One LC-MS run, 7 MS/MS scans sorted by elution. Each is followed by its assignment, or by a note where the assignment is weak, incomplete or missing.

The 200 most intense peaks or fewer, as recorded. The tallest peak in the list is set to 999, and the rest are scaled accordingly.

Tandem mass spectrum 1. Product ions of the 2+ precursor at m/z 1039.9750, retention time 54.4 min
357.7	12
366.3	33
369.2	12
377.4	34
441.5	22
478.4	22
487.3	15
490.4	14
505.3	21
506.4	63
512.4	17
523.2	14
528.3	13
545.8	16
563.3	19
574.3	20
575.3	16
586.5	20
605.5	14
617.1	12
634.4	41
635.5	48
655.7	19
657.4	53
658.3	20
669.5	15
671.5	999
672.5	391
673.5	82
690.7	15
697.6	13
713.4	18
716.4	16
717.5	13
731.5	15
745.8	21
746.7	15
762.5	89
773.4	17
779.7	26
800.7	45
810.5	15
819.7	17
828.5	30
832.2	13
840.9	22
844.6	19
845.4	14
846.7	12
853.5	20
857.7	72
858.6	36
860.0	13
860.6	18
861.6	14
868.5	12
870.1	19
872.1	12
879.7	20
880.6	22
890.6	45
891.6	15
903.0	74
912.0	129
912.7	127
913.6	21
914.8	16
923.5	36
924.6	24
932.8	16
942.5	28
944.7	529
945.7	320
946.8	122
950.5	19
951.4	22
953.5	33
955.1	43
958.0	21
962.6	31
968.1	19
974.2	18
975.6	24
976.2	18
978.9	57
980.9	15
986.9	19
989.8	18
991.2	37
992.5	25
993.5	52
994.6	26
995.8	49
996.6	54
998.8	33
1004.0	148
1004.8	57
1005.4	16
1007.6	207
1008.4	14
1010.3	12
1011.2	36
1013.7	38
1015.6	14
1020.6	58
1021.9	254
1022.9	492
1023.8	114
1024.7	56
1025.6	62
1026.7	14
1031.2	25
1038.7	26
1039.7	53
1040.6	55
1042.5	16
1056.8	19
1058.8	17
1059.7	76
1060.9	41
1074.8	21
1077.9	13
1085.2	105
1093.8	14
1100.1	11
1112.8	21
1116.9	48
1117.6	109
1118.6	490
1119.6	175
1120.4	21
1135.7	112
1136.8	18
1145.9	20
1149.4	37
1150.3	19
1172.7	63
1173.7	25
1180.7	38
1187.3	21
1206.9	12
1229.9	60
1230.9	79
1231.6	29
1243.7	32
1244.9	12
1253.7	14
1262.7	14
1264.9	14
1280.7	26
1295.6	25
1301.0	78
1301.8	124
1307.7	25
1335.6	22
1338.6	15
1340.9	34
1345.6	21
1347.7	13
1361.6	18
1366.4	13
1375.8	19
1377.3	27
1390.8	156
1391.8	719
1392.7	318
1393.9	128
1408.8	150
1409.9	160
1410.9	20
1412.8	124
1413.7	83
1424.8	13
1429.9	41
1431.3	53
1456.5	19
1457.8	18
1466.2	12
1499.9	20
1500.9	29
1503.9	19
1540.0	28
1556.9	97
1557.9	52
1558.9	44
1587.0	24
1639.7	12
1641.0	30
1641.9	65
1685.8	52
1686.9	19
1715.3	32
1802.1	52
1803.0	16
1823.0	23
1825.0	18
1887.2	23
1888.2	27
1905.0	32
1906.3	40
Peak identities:
a3: 366.3
b3-NH3: 377.4
b4-H2O: 505.3
b4-NH3: 506.4
b6-NH3: 634.4
y5: 671.5
y5 13C: 672.5
b7-NH3: 762.5
y6: 800.7
b9-NH3: 890.6
b9-NH3 13C: 891.6
y17²⁺: 912.0
y8: 944.7
y8 13C: 945.7
b10: 1020.6
y9: 1059.7
y9 13C: 1060.9
b11-H2O: 1117.6
b11-NH3: 1118.6
b11-NH3 13C: 1119.6
b11: 1135.7
b11 13C: 1136.8
y10: 1172.7
y10 13C: 1173.7
y11: 1243.7
b14-H2O: 1390.8
b14-NH3: 1391.8
b14-NH3 13C: 1392.7
b14: 1408.8
b14 13C: 1409.9
y15: 1556.9
y15 13C: 1557.9
y16: 1685.8
y16 13C: 1686.9
y17: 1823.0
b18: 1905.0
Proposed peptides:
#1 QQHEGAQGALDSGEPPQC[Propionamide]R	70%

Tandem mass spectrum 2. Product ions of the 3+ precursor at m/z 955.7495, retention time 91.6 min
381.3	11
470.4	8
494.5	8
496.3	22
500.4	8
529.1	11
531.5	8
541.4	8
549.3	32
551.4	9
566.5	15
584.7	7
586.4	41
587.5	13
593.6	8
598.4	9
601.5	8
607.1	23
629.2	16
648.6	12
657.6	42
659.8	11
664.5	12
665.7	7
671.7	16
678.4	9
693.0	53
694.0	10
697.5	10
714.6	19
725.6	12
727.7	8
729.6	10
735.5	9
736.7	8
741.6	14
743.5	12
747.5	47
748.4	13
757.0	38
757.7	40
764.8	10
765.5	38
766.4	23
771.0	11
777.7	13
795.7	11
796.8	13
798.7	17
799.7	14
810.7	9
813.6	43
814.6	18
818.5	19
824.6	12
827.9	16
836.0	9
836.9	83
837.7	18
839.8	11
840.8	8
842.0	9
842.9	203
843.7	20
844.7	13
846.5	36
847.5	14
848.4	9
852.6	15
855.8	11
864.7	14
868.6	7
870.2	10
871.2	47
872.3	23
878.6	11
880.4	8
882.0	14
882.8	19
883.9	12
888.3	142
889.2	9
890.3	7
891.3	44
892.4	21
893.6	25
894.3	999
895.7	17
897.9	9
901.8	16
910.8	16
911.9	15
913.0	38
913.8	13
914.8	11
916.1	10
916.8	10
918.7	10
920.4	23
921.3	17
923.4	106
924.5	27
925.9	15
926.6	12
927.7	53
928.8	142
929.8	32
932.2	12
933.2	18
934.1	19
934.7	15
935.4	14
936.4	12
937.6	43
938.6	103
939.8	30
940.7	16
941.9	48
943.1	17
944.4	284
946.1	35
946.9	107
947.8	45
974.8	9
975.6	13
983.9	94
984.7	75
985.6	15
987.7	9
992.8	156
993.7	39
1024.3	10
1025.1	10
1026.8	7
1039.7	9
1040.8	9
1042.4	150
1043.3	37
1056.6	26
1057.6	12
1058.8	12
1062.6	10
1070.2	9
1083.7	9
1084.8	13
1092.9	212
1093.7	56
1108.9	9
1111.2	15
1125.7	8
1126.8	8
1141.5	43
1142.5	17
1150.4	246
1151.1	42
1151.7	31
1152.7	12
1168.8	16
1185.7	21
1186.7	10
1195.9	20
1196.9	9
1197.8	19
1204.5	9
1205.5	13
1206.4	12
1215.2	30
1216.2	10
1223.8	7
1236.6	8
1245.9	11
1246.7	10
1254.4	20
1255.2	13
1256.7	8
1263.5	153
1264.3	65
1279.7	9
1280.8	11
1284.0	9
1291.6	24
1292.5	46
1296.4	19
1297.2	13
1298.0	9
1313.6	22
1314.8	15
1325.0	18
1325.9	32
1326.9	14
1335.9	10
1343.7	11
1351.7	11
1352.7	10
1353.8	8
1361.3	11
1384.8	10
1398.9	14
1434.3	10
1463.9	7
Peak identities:
y12²⁺: 693.0
y14²⁺: 757.0
y15²⁺: 813.6
y17²⁺: 928.8
y18-NH3²⁺ or y18-H2O²⁺: 983.9
y18²⁺: 992.8
y19²⁺: 1042.4
y8: 1056.6
y8 13C: 1057.6
y20²⁺: 1092.9
y21²⁺: 1150.4
y23²⁺: 1263.5
y24²⁺: 1291.6
y11: 1313.6
Proposed peptides:
#1 EGPGPEDTVQDN[Deamidated]LGAAGAEEEQEEHQK	85%
#2 EGPGPEDTVQ[Deamidated]DNLGAAGAEEEQEEHQK	5%
The doubt is over which residue is modified.
PTMs: deamidation on N12
Theoretical neutral mass: 2864.2220 Da
Share of listed intensity explained: 21%
Source protein: Lymphocyte-specific protein 1 (LSP1, P33241)
Position in protein: 143-169

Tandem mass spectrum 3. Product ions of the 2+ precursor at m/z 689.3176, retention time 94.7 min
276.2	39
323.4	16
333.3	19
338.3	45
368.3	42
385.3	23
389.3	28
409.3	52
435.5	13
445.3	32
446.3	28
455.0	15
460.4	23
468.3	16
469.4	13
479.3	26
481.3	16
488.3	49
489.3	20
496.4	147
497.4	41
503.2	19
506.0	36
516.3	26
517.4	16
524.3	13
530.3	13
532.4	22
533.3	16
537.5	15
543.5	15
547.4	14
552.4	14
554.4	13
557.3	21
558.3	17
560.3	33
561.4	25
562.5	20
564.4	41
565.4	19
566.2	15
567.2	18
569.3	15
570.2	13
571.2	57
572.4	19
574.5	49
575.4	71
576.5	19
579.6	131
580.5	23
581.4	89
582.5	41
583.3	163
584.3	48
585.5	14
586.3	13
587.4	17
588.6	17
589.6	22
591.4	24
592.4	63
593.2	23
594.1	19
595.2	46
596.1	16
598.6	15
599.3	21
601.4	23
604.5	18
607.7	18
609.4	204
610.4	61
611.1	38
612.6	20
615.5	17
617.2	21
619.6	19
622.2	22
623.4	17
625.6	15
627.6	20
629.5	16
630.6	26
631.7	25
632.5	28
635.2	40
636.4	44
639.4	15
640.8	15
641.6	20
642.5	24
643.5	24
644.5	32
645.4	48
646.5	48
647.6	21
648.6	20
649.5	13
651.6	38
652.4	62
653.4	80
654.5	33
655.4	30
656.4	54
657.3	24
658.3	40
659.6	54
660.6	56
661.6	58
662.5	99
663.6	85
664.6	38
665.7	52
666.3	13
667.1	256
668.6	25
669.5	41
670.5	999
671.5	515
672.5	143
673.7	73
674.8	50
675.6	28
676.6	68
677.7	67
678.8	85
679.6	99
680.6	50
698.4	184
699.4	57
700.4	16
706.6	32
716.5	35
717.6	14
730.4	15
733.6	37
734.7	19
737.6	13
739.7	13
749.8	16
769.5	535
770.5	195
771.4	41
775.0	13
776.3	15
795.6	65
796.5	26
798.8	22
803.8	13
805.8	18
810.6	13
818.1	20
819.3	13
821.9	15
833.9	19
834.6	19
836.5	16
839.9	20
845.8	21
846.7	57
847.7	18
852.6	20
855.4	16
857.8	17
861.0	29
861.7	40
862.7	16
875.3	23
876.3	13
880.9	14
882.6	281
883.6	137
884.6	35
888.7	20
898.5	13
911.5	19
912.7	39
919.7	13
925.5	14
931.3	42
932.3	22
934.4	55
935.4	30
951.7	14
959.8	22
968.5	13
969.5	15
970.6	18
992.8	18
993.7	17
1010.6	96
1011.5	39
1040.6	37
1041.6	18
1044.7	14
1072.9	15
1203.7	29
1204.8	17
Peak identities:
y2: 338.3
b3: 368.3
y3: 409.3
b4-NH3: 479.3
b4: 496.4
b4 13C: 497.4
y9²⁺: 579.6
a5: 581.4
y4: 583.3
y4 13C: 584.3
b5-H2O: 591.4
b5-NH3: 592.4
b5-NH3 13C: 593.2
b5: 609.4
b5 13C: 610.4
b6-H2O: 662.5
y5: 698.4
y5 13C: 699.4
y6: 769.5
y6 13C: 770.5
b7: 795.6
b7 13C: 796.5
y7: 882.6
y7 13C: 883.6
y8: 1010.6
y8 13C: 1011.5
b9: 1040.6
b9 13C: 1041.6
b10: 1203.7
b10 13C: 1204.8
Proposed peptides:
#1 YGFQIADC[Propionamide]AYR	90%
PTMs: propionamide on C8
Theoretical neutral mass: 1376.6183 Da
Share of listed intensity explained: 32%
Source protein: Immunoglobulin superfamily containing leucine-rich repeat protein (ISLR, O14498)
Position in protein: 29-39

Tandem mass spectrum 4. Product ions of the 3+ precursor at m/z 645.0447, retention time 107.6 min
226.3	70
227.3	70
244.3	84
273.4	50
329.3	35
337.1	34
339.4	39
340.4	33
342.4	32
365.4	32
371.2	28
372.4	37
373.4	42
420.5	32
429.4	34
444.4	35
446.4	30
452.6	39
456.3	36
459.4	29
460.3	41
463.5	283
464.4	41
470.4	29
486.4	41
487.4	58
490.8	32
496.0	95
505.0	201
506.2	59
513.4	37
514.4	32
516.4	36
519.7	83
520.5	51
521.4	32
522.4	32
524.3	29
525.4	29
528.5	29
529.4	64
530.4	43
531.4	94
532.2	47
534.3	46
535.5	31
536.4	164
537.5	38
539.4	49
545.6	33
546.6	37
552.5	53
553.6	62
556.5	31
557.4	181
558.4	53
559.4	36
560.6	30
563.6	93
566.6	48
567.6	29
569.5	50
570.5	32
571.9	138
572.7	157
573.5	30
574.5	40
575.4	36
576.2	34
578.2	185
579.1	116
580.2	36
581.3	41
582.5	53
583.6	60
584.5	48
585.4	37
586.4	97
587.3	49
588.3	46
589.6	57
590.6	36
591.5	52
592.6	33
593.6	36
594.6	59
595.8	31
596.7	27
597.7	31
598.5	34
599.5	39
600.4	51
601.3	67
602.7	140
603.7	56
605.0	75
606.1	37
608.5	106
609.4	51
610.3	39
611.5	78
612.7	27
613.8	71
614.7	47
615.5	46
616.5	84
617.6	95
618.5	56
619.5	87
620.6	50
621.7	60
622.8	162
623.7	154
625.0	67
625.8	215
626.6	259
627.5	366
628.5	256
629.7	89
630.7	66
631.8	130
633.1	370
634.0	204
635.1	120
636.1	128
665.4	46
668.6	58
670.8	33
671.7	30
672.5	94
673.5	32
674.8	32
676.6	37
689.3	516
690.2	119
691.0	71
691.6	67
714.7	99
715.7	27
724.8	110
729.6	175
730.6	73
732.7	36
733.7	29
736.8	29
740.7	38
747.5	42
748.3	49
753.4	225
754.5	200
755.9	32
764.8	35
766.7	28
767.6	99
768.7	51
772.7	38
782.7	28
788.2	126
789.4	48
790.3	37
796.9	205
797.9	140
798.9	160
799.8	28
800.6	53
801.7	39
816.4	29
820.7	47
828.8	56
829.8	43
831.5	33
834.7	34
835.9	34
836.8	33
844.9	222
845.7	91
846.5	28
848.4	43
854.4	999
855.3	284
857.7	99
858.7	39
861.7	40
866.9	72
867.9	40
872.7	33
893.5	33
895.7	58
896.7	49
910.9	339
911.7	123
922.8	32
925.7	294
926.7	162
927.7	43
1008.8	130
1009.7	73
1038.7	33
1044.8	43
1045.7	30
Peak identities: no ion series assigned
Proposed peptides: not identified

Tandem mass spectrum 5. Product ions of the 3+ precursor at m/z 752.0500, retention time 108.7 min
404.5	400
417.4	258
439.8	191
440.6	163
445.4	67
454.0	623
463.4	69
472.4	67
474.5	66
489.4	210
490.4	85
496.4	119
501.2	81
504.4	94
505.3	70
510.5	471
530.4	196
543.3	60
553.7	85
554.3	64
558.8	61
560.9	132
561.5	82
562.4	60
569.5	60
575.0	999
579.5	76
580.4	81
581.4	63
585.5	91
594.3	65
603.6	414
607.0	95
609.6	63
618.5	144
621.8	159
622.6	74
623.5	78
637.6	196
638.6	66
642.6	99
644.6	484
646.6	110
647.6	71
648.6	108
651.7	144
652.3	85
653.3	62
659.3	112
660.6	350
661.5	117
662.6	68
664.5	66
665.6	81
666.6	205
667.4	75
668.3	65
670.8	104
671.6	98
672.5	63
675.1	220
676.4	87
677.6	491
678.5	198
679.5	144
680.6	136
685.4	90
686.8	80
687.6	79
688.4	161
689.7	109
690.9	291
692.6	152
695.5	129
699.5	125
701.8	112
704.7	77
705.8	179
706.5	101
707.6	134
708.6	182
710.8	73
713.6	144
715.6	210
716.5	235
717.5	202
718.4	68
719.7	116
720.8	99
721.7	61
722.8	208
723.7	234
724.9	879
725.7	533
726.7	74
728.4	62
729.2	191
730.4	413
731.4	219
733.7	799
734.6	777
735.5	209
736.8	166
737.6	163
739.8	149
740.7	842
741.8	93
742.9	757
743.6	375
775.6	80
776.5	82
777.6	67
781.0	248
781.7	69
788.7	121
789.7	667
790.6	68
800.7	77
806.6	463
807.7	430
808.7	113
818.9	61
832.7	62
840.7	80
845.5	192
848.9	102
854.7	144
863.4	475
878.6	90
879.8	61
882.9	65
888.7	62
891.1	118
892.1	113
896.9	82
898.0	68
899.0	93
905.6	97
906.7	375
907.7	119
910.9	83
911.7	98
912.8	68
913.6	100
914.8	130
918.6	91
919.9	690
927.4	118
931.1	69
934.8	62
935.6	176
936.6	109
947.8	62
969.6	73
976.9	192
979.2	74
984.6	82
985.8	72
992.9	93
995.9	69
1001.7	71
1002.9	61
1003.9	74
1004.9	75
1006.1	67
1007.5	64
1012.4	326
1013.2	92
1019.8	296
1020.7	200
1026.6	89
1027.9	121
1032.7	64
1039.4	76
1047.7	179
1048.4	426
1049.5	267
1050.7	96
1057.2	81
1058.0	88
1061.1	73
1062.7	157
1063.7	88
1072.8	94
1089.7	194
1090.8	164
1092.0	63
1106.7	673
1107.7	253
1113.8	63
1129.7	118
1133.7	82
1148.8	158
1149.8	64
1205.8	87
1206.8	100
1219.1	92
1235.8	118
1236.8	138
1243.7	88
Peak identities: no ion series assigned
Proposed peptides: none found

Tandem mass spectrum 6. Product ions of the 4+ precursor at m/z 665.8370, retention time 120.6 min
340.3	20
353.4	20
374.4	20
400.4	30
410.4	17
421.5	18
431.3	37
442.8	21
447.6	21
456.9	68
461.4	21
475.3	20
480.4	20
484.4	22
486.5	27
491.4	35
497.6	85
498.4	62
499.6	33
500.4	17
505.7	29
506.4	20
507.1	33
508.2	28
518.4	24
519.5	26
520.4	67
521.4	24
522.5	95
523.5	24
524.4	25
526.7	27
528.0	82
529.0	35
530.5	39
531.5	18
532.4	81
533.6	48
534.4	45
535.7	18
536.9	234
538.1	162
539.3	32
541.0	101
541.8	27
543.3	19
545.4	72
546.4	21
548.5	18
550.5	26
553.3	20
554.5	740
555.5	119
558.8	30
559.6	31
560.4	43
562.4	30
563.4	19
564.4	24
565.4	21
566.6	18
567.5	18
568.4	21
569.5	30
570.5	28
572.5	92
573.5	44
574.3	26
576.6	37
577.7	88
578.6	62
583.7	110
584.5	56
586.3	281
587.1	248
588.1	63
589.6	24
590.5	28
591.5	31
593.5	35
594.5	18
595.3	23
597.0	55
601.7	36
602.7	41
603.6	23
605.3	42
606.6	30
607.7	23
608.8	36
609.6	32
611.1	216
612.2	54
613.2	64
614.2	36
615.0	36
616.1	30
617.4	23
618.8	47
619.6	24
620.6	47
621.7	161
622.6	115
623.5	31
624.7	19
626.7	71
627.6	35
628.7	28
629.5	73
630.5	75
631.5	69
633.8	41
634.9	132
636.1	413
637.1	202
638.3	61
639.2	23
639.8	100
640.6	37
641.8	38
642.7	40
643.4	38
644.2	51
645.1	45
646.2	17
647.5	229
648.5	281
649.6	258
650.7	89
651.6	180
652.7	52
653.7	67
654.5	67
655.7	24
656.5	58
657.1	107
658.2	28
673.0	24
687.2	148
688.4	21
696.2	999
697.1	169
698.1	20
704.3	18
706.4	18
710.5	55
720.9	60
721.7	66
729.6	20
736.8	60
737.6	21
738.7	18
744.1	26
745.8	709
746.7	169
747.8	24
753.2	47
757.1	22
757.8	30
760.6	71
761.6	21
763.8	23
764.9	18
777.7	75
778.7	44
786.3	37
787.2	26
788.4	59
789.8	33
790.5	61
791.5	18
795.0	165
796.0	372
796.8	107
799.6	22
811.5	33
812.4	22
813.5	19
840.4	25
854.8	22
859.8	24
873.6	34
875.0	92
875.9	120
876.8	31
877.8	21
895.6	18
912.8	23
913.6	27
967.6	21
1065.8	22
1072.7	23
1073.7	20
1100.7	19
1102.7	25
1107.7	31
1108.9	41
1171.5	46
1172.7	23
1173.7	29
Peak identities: no ion series assigned
Proposed peptides: not identified

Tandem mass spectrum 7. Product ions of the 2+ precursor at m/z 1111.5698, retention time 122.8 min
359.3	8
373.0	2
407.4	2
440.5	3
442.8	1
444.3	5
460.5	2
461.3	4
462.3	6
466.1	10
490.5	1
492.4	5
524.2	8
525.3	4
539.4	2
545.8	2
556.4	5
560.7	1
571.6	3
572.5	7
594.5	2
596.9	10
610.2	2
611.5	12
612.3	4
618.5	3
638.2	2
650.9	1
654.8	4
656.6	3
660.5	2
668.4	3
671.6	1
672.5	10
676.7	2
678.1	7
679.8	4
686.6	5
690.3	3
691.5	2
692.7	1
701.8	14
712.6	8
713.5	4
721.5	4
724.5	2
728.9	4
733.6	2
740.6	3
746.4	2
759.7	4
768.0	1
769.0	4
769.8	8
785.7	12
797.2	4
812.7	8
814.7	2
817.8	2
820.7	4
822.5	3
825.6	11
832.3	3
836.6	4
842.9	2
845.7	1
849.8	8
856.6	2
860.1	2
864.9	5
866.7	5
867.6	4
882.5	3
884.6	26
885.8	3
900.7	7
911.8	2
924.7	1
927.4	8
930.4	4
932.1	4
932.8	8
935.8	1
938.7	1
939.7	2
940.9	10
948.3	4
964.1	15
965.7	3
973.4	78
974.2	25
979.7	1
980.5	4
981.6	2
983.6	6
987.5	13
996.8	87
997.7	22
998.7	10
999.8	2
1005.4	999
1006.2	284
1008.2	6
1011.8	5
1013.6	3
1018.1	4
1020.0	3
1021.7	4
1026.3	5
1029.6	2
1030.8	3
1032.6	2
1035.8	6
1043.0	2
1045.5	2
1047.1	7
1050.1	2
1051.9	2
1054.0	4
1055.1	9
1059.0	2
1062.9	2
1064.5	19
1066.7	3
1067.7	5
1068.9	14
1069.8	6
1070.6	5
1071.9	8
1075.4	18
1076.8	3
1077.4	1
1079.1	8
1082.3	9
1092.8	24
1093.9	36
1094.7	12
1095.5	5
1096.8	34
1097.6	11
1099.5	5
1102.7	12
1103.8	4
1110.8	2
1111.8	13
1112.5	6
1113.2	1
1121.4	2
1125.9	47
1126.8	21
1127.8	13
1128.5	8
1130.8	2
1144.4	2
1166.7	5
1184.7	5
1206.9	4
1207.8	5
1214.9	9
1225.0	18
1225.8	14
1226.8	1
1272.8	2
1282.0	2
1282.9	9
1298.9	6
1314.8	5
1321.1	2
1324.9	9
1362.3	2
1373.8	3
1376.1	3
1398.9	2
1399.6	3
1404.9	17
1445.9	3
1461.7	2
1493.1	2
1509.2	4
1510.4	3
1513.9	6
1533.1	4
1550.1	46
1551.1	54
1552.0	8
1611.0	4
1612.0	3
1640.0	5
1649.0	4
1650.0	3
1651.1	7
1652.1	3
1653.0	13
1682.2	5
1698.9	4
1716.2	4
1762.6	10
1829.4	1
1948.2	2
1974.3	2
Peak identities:
y18-H2O²⁺: 996.8
y18²⁺: 1005.4
y10: 1125.9
y14: 1550.1
y14 13C: 1551.1
Proposed peptides:
#1 LVPN[Deamidated]M[Oxidation]TPEVVGEQVTSYLTK	40%
#2 LVPNM[Oxidation]TPEVVGEQVTSYLTK via the M+1 peak	20%
#3 LVPNM[Oxidation]TPEVVGEQ[Deamidated]VTSYLTK	10%

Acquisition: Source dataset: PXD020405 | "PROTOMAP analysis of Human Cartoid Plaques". The sample under study is from Homo sapiens. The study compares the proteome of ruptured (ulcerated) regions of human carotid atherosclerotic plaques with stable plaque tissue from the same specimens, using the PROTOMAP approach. The sample: material: carotid atherosclerotic plaque tissue; clinical group: carotid atherosclerosis; method: SDS-PAGE in-gel tryptic digest, label-free LC-MS/MS; fraction: gel band 11. Peptides were generated by digestion with trypsin. Fragmentation used: CID. MS2 resolution: low (0.5 m/z tolerance).